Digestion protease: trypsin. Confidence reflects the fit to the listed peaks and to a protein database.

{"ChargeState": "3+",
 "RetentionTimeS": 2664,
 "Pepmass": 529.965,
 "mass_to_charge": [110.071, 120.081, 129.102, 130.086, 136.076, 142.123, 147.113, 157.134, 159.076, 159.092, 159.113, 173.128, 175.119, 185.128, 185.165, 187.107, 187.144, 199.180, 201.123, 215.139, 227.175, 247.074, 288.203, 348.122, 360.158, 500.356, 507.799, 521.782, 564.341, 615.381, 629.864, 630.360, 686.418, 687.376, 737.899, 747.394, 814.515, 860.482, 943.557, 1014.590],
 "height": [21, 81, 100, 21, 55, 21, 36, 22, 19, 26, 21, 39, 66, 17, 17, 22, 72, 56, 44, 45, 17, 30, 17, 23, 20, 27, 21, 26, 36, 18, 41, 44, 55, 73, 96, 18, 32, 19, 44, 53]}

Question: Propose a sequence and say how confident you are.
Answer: ITDMLAEKADIIVR, probability 0.99

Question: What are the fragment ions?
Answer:
internal LA-CO	157.134
y1	175.119
internal LA	185.128
a2	187.144
internal II-CO	199.180
b2	215.139
internal II	227.175
internal DM	247.074
internal TDM	348.122
internal DML	360.158
y4	500.356
y9++	507.799
y10++	564.341
y5	615.381
y11++	629.864
y11++ isotope	630.360
y6	686.418
y12++	687.376
y13++	737.899
y7	814.515
y8	943.557
y9	1014.590